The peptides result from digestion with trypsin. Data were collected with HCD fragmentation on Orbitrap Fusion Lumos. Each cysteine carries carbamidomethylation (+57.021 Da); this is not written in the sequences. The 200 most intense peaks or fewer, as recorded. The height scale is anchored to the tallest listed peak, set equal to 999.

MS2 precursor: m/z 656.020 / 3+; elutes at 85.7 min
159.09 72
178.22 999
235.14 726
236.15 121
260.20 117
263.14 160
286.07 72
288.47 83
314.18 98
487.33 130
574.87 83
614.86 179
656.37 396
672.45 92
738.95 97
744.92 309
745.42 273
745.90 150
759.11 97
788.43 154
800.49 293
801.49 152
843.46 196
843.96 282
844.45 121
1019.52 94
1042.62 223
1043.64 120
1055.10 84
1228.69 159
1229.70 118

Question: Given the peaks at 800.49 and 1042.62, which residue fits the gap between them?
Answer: Peak-to-peak difference 242.13; matches lysine (K) with a diglycine remnant of ubiquitin, residue mass 242.14.

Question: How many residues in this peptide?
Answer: Length: 15 residues.

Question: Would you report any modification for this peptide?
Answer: Yes, the peptide carries a diglycine remnant of ubiquitin on K8.

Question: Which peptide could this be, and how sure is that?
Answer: YVQSPYWK(gg)EALNILK, 99%

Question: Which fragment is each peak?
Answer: W immonium 159.09, a2 235.14, a2 isotope 236.15, y2 260.20, b2 263.14, y4 487.33, y9++ 614.86, y11++ 744.92, y11++ isotope 745.42, y12++ 788.43, y7 800.49, y7 isotope 801.49, y13-H2O++ 843.46, y13-NH3++ 843.96, y13-NH3++ isotope 844.45, y8 1042.62, y9 1228.69, y9 isotope 1229.70

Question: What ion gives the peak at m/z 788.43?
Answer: The peak at m/z 788.43 comes from y12++, that is, the last 12 residues (SPYWKEALNILK), charge 2+.

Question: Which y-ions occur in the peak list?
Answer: y2, y4, y7, y8, y9, y11 and y12.